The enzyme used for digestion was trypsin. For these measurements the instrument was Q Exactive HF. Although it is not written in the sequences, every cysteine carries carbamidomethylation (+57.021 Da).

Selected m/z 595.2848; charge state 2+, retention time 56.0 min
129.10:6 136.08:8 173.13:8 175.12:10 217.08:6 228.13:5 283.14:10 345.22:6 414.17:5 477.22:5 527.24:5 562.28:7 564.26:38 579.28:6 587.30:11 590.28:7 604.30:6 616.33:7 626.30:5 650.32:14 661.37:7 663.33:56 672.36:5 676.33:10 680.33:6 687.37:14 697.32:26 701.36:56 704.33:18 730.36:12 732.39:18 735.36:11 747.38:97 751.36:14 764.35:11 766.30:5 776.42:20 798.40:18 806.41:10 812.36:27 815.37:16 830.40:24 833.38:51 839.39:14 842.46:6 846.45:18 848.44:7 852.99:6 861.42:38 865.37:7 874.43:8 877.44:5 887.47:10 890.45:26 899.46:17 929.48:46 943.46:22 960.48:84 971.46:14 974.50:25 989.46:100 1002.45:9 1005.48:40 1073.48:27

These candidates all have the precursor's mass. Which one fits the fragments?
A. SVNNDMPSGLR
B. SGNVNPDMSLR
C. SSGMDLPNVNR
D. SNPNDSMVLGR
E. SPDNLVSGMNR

E fits best. Looking at matched b and y ions, we get 2 for A, 1 for B, 1 for C, 2 for D and 10 for E.

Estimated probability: 0.99
Labelled peaks: 175.12 -> y1 | 414.17 -> b4 | 477.22 -> y4 | 527.24 -> b5 | 564.26 -> y5 | 626.30 -> b6 | 663.33 -> y6 | 776.42 -> y7 | 890.45 -> y8 | 1005.48 -> y9
Probable second peptide in the scan: SELNPAFQER (2+), giving 217.08 -> b2 | 579.28 -> y4 | 747.38 -> y6 | 861.42 -> y7 | 974.50 -> y8